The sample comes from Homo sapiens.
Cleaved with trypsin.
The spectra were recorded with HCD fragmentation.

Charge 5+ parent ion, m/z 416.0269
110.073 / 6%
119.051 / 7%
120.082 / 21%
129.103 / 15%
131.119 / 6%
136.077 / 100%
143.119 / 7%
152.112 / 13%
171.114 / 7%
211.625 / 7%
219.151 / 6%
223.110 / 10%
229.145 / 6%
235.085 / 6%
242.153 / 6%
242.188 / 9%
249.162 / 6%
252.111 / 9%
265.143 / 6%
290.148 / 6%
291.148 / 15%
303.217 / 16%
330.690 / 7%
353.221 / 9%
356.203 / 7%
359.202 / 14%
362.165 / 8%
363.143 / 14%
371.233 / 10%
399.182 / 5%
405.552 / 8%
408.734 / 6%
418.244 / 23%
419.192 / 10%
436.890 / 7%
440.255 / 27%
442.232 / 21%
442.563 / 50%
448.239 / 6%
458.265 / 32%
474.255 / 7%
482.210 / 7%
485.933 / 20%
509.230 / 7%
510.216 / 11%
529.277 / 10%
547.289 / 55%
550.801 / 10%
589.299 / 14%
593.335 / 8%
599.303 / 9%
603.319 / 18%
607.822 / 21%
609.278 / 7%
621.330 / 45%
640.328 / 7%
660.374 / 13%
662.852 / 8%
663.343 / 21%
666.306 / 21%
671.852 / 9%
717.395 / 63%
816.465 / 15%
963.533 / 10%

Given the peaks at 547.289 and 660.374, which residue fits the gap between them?
The difference is 113.085, which corresponds to leucine or isoleucine (L/I), residue mass 113.084.

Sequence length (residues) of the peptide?
A total of 17 residues.

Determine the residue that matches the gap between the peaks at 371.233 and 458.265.
A difference of 87.032 is observed; it matches serine (S), residue mass 87.032.

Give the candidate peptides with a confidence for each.
KLESYLQNHFVGLEDRK
Confidence in the match: 99%

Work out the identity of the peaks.
y(2) = 303.217; y(2)++ = 152.112; y(3) = 418.244; y(4) = 547.289; y(5) = 660.374; y(5)++ = 330.690; y(6) = 717.395; y(6)++ = 359.202; y(7) = 816.465; y(7)++ = 408.734; y(8) = 963.533; y(9)++ = 550.801; y(10)++ = 607.822; y(10)+++ = 405.552; y(11)++ = 671.852; y(11)+++ = 448.239; y(12)+++ = 485.933; b(2) = 242.188; b(3) = 371.233; b(4) = 458.265; b(5) = 621.330; y(1)-H2O = 129.103; y(4)-H2O = 529.277; y(4)-H2O++ = 265.143; y(11)-H2O++ = 662.852; y(11)-NH3++ = 663.343; b(3)-H2O = 353.221; b(4)-H2O = 440.255; b(5)-H2O = 603.319; a(5) = 593.335; internal GL-CO = 143.119; internal GL = 171.114; internal LQ = 242.153; internal NH = 252.111; internal NHF = 399.182; immonium H = 110.073; immonium F = 120.082; immonium Y = 136.077

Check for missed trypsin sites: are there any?
The enzyme failed to cut after K1 and R16, giving a count of 2.